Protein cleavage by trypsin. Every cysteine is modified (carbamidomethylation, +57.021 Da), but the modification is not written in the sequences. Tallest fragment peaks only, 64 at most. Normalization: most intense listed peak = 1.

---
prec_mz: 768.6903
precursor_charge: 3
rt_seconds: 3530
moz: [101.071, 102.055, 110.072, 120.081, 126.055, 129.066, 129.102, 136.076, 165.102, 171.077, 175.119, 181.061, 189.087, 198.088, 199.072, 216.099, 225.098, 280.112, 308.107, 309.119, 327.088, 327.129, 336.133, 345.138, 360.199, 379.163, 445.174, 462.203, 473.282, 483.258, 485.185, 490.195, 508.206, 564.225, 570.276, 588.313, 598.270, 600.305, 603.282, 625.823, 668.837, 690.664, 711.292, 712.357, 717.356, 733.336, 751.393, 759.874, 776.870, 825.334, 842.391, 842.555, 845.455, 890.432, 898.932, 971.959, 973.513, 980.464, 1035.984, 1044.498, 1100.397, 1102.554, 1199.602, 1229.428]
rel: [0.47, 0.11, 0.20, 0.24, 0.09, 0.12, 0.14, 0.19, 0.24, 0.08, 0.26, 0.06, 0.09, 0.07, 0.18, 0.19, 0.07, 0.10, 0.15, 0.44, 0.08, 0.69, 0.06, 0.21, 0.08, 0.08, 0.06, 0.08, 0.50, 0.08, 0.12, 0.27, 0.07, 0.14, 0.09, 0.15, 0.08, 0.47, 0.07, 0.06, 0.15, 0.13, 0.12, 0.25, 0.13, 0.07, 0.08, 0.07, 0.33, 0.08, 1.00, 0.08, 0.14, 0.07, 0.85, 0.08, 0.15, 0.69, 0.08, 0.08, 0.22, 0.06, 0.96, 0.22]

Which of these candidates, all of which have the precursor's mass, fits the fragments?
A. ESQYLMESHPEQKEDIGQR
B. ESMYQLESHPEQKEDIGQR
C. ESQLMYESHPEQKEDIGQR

A: ESQYLMESHPEQKEDIGQR. Looking at matched b and y ions, we get 19 for A, 14 for B and 16 for C.

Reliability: confident
Matched peaks: immonium Q = 101.071, a1 = 102.055, immonium H = 110.072, immonium Y = 136.076, y1 = 175.119, a2 = 189.087, int SQ-H2O = 198.088, b2-H2O = 199.072, int SQ = 216.099, int SH = 225.098, b3-H2O = 327.129, b3 = 345.138, y3 = 360.199, int SQY = 379.163, y4 = 473.282, int PEQK = 483.258, int MESH = 485.185, b4-H2O = 490.195, b4 = 508.206, y5 = 588.313, y10++ = 600.305, b5-H2O = 603.282, y11++ = 668.837, y12++ = 712.357, y6 = 717.356, y13++ = 776.870, y14++ = 842.391, y7 = 845.455, y15-NH3++ = 890.432, y15++ = 898.932, y16-NH3++ = 971.959, y8 = 973.513, y16++ = 980.464, y17-NH3++ = 1035.984, y17++ = 1044.498, y9 = 1102.554, y10 = 1199.602